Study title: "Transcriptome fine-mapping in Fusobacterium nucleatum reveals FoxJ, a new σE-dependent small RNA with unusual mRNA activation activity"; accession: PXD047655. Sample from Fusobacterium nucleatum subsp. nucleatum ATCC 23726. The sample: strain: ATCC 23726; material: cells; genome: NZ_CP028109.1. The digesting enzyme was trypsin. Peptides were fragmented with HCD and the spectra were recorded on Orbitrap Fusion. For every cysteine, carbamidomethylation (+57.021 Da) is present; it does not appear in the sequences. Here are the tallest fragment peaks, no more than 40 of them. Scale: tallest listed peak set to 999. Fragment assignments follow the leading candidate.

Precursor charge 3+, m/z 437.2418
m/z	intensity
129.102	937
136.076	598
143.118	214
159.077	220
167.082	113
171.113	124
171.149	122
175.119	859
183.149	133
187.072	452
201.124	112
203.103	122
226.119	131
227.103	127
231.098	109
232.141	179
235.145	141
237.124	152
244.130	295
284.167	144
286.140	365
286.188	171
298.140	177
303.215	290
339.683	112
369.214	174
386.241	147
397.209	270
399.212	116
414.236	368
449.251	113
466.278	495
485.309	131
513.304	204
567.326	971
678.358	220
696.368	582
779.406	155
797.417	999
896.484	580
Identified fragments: 175.119 = y1 +R, 303.215 = y2 +K, 466.278 = y3 +Y, 567.326 = y4 +T, 284.167 = y4(2+), 696.368 = y5 +E, 797.417 = y6 +T, 399.212 = y6(2+), 896.484 = y7 +V, 244.130 = b2 +KD, 414.236 = b4 +AV, 513.304 = b5 +V, 286.188 = y2-NH3, 449.251 = y3-NH3, 678.358 = y5-H2O, 339.683 = y5-H2O(2+), 779.406 = y6-H2O, 226.119 = b2-H2O, 227.103 = b2-NH3, 298.140 = b3-NH3, 397.209 = b4-NH3, 386.241 = a4, 485.309 = a5, 143.118 = internal AV-CO, 159.077 = internal DA-CO, 171.113 = internal AV, 187.072 = internal DA, 201.124 = internal VT, 203.103 = internal TE-CO, 231.098 = internal TE, 286.140 = internal DAV, 136.076 = imm Y
Putative peptide: KDAVVTETYKR
P(correct): 99%
Modified residues: none
Molecular formula: C57H96N16O19
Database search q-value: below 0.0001
Protein match: Large ribosomal subunit protein bL35 (rpmI, Q8RGH1)
Organism: Fusobacterium nucleatum
Precursor neutral mass: 1308.704 Da